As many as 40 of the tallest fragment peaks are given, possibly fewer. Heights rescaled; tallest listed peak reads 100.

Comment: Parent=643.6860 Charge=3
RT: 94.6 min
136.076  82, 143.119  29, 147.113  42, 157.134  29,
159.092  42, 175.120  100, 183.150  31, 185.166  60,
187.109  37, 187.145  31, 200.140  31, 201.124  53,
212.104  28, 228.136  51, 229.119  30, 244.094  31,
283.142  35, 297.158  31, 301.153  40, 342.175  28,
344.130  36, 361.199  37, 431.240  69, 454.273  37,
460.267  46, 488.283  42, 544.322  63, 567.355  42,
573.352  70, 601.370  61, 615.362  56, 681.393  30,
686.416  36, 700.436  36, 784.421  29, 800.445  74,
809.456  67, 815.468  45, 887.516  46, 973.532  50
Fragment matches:
147.113	y1 +K
488.283	y4 +NNI
601.370	y5 +L
700.436	y6 +V
815.468	y7 +D
973.532	y9 +SA
454.273	b4
567.355	b5 +I
681.393	b6 +N
809.456	b7 +Q
Proposed peptide: KPLDINQFSADVLNNIK (very likely, 90%)
Molecular formula: C86H141N23O27
Calculated mass: 1928.0367 Da
Precursor error: -0.3 ppm
Bonds covered: 10 of 16
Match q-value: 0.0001
From protein: Uncharacterized protein (KsCSTR_17740, Q1Q277)
Protein positions: 205-221
Neutral mass: 1928.036 Da
Residues the ladder does not order: K1-D4, S9-A10, N14-I16

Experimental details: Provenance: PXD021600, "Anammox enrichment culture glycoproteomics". Organisms in this study: Candidatus Kuenenia stuttgartensis and Candidatus Brocadia sapporoensis. Sample conditions: material: enrichment culture biomass. Digestion: trypsin. MS instrument: Q Exactive | fragmentation: HCD.